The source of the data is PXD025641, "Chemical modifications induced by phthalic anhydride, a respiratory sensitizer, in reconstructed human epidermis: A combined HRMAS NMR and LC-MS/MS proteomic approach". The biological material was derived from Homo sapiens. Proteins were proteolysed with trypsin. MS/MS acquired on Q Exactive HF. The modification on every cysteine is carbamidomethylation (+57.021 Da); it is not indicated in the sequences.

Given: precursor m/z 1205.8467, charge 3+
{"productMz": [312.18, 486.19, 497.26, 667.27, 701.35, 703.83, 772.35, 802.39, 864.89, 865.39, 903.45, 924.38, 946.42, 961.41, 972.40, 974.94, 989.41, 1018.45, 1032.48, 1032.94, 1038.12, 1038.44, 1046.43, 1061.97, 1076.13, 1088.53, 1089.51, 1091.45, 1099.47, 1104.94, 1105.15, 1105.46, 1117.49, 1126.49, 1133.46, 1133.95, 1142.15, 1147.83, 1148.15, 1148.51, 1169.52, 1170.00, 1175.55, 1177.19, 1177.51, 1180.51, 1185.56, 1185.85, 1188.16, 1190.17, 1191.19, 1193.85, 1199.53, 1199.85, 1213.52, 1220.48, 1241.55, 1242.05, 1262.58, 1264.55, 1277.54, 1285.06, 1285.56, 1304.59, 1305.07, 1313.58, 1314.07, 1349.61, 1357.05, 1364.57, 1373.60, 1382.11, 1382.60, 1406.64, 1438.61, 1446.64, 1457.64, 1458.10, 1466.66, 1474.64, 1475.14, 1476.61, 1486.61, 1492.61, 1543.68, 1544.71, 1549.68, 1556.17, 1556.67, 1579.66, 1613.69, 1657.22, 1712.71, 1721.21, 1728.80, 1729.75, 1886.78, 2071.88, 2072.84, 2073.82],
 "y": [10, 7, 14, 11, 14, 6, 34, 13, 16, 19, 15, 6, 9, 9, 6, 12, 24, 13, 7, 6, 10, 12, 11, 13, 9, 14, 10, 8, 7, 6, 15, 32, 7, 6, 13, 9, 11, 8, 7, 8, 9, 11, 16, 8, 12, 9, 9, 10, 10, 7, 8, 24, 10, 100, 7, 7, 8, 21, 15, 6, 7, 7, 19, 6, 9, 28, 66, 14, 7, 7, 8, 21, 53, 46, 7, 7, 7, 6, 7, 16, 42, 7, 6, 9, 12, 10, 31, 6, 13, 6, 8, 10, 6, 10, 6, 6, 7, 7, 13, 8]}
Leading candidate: SSQSNYGQHGSGSSQ[Deamidated]SSGYGQHGSSSGQTTGFGQHR
Confidence: high, 85%
Alternatives: SSQSNYGQHGSGSSQSSGYGQHGSSSGQTTGFGQHR via the M+1 peak (very low, 10%)
Deamidation and a 13C precursor both add about 1 Da.
Chemical formula: C144H211N51O60
Calculated mass: 3614.5027 Da
Precursor error: +4.3 ppm
Matched intensity: 65%
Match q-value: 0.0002
Protein: Filaggrin-2 (FLG2, Q5D862)
Location: 994-1029
Peak labels for the first candidate:
312.18,y2
486.19,b5-H2O
497.26,y4
667.27,b6
701.35,y6
703.83,y14++
772.35,y15++
802.39,y7
864.89,y17++
865.39,y17++ isotope
903.45,y8
946.42,y18++
961.41,a9
972.40,b9-NH3
974.94,y19++
989.41,b9
1018.45,y20++
1046.43,b10
1061.97,y21++
1088.53,y10
1105.46,a11
1117.49,y22-H2O++
1126.49,y22++
1133.46,b11
1133.95,b23++
1170.00,y23++
1175.55,y11
1199.85,prec-H2O+++
1213.52,y24++
1242.05,y25++
1262.58,y12
1285.56,y26++
1305.07,y27-H2O++
1314.07,y27++
1349.61,y13
1357.05,b28++
1373.60,y28-H2O++
1382.60,y28++
1406.64,y14
1446.64,y29++
1458.10,b30++
1475.14,y30++
1486.61,b31++
1543.68,y15
1556.67,y31++
1579.66,b33-H2O++
1613.69,y32++
1657.22,y33++
1712.71,b35-NH3++
1721.21,b35++
1728.80,y17
2072.84,b21